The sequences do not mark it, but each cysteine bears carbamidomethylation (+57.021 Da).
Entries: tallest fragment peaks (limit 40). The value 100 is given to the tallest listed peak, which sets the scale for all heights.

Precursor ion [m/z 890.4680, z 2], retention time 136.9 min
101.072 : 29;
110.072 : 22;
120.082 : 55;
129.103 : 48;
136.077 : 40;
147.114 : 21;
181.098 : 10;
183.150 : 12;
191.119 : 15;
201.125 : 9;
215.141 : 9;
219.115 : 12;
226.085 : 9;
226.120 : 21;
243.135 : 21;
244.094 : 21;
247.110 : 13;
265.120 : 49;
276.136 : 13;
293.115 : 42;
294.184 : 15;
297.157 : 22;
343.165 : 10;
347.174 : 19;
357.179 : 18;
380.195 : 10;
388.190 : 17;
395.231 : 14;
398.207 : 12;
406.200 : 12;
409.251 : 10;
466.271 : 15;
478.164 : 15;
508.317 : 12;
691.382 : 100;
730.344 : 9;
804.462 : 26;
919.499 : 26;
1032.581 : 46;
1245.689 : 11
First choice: EYLENVLDIPQATFK (secure, 99%)
Calculated mass: 1778.9091 Da | Precursor mass error: +7.0 ppm | Backbone bonds with an ion: 11 of 14 | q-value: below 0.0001 | Observed mass: 1778.921 Da | Stretches of unproven order: E1-Y2, N5-V6, P10-Q11
Fragment matches:
101.072 : 29 imm. Q;
110.072 : 22 ?;
120.082 : 55 imm. F;
129.103 : 48 y1-H2O;
136.077 : 40 imm. Y;
147.114 : 21 y1;
181.098 : 10 ?;
183.150 : 12 ?;
191.119 : 15 ?;
201.125 : 9 ?;
215.141 : 9 int LE-CO;
219.115 : 12 ?;
226.085 : 9 int EN-H2O;
226.120 : 21 int PQ;
243.135 : 21 int LE;
244.094 : 21 int EN;
247.110 : 13 ?;
265.120 : 49 a2;
276.136 : 13 ?;
293.115 : 42 b2;
294.184 : 15 y2;
297.157 : 22 int PQA;
343.165 : 10 int ENV;
347.174 : 19 ?;
357.179 : 18 int LEN;
380.195 : 10 ?;
388.190 : 17 b3-H2O;
395.231 : 14 y3;
398.207 : 12 int PQAT;
406.200 : 12 b3;
409.251 : 10 ?;
466.271 : 15 y4;
478.164 : 15 ?;
508.317 : 12 ?;
691.382 : 100 y6;
730.344 : 9 b6-H2O;
804.462 : 26 y7;
919.499 : 26 y8;
1032.581 : 46 y9;
1245.689 : 11 y11

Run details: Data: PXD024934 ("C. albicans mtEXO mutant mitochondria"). Species sampled: Candida albicans. Cleaved with trypsin. Fragment spectra were generated by HCD and measured on LTQ Orbitrap Elite.